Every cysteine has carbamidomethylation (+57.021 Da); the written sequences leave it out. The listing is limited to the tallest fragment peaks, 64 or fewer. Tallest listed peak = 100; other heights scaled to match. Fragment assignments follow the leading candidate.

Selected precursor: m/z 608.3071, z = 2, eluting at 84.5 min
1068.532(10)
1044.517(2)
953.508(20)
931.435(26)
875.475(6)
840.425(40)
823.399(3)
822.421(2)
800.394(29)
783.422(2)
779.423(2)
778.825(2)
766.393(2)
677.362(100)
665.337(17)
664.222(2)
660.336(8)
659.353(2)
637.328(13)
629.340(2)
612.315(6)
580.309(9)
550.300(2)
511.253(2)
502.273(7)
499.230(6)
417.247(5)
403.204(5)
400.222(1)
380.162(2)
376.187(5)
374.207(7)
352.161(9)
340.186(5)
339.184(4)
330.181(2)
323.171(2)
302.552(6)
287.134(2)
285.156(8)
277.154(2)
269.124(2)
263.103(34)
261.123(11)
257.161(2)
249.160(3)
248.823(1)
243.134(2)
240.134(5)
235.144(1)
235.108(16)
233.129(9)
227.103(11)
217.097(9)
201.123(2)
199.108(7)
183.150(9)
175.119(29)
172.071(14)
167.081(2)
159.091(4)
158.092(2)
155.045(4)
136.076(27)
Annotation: {"Y immonium": 136.076, "y_1-NH3": 158.092, "y_1": 175.119, "YP-CO internal": 233.129, "a_2": 235.108, "LE internal": 243.134, "IY-CO internal": 249.160, "YP internal": 261.123, "b_2": 263.103, "IY internal": 277.154, "y_2-NH3": 287.134, "y_5-H2O^2": 330.181, "y_5^2": 339.184, "IYP internal": 374.207, "b_3": 376.187, "y_3-NH3": 400.222, "y_3": 417.247, "y_4": 580.309, "y_5-H2O": 659.353, "y_5-NH3": 660.336, "y_5": 677.362, "y_6-H2O": 822.421, "y_6-NH3": 823.399, "y_6": 840.425, "y_7": 953.508, "y_8": 1068.532}
Top candidate: FDIYPYLER
Certainty: 0.99
Close rivals: none close
Elemental formula: C59H82N12O16
Monoisotopic mass: 1214.5972 Da
Error: +2.0 ppm
Intensity explained: 60%
Cleavages seen: 7 of 8
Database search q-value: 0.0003
Precursor neutral mass: 1214.600 Da

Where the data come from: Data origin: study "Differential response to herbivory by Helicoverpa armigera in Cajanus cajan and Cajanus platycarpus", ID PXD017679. Organism: Cajanus cajan. Experimental condition: material: leaf. enzyme=trypsin. The peptides were measured on Q Exactive HF.